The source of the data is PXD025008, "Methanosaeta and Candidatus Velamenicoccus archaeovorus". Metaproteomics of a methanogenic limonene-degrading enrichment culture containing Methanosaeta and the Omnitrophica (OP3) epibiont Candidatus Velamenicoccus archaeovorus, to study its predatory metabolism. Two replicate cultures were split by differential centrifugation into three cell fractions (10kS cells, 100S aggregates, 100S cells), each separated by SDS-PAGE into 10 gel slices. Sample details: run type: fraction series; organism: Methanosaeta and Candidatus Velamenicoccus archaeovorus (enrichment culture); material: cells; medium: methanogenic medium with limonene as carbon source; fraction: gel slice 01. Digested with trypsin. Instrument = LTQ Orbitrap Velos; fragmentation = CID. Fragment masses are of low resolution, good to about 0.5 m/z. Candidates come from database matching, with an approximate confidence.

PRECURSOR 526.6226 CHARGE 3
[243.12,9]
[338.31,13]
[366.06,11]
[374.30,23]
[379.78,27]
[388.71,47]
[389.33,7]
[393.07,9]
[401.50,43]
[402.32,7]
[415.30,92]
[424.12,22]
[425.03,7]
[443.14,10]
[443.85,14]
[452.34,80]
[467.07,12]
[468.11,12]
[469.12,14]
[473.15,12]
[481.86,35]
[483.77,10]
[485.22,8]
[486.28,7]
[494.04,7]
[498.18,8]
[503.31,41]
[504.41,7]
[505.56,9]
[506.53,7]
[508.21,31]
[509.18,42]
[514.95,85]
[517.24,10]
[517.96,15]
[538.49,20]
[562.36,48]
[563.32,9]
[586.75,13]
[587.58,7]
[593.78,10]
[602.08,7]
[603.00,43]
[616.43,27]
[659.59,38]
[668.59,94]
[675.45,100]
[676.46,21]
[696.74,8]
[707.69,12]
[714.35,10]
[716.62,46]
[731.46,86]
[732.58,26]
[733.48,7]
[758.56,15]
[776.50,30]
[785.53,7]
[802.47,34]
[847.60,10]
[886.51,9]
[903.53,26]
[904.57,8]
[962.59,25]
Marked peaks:
ion	m/z
b5	675.45
b7-H2O 2+	415.30
y6	731.46
y8 2+	452.34
b4	562.36
b6 2+	388.71
b12 2+	716.62
b10 2+	603.00
y9 2+	509.18
y4	503.31
b11 2+	659.59
b8 2+	481.86
y7	802.47
b6	776.50
b6-H2O 2+	379.78
y5	616.43
y8	903.53
y6 13C	732.58
b8	962.59
y3	374.30
b5 13C	676.46
b9 2+	538.49
b5 2+	338.31
b7	847.60
b4 13C	563.32
y8-NH3	886.51
y8 13C	904.57
y4 13C	504.41
y7-NH3	785.53
Shortlist:
* RIEYITADLELNK	high, 99%
Modifications: none
Elemental formula: C70H116N18O23
Theoretical neutral mass: 1576.8461 Da
Mass error: -0.1 ppm
Explained intensity: 64%
Observed mass: 1576.846 Da